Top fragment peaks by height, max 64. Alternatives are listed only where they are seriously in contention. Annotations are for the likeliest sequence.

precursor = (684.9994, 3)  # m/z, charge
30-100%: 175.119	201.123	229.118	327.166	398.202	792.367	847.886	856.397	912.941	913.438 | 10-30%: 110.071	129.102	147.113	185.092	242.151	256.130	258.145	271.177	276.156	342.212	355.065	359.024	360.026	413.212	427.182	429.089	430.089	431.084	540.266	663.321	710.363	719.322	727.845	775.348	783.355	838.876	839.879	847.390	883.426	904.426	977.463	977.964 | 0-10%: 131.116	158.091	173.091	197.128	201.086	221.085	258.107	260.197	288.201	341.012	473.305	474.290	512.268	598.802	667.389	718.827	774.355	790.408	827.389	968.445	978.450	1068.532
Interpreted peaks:
imm(H)	110.071
y1-H2O	129.102
y1	147.113
a2	201.123
b2	229.118
int. LQ	242.151
int. QE	258.107
y2-H2O	258.145
y2	276.156
y3	413.212
y9²⁺	598.802
y10²⁺	663.321
y11-NH3²⁺	719.322
y11²⁺	727.845
y12-H2O²⁺	783.355
y12²⁺	792.367
y6	827.389
y13-H2O²⁺	847.390
y13-NH3²⁺	847.886
y13²⁺	856.397
y14-NH3²⁺	904.426
y14²⁺	912.941
y14²⁺ iso1	913.438
y15-H2O²⁺	968.445
y15²⁺	977.463
y15²⁺ iso1	977.964
y8	1068.532
Proposed peptides:
1. VELQEEEQLQREEHEK (0.99)
Formula: C85H137N25O34
Share of listed intensity explained: 55%
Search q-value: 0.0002
Organism: Bos taurus
Order not shown by the fragments: L9-Q10, R11-E13

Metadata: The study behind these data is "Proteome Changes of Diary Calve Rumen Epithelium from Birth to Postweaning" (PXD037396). The sample was taken from Bos taurus. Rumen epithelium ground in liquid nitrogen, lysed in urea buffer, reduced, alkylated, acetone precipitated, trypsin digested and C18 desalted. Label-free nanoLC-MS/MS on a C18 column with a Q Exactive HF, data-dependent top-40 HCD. Sample conditions: strain: Holstein; material: rumen epithelium. For digestion, trypsin was used. Instrument: Q Exactive HF; fragmentation: HCD.